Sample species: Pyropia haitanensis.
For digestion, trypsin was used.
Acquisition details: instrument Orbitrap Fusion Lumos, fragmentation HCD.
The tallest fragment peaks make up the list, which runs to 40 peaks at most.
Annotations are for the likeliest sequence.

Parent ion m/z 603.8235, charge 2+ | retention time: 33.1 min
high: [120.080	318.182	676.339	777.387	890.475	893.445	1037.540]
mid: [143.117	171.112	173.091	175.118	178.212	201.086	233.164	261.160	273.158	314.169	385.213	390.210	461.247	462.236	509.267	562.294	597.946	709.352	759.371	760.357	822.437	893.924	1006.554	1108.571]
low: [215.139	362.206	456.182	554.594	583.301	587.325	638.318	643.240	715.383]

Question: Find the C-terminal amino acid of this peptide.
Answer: Lysine (K)

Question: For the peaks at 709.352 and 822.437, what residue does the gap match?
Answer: Difference 113.085, in line with leucine or isoleucine (L/I) (residue mass 113.084).

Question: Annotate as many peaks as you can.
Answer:
mz,ion
120.080,F immonium
709.352,y6
822.437,y7
201.086,b2
314.169,b3
173.091,a2
1006.554,y9
509.267,y4
385.213,b4
638.318,y5

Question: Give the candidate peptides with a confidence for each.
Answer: AELAIAESQFK (prob. 99%)

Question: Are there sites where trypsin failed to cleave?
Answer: Zero.

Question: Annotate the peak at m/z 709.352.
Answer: The ion y6 accounts for m/z 709.352: the last 6 residues (AESQFK), charge 1+.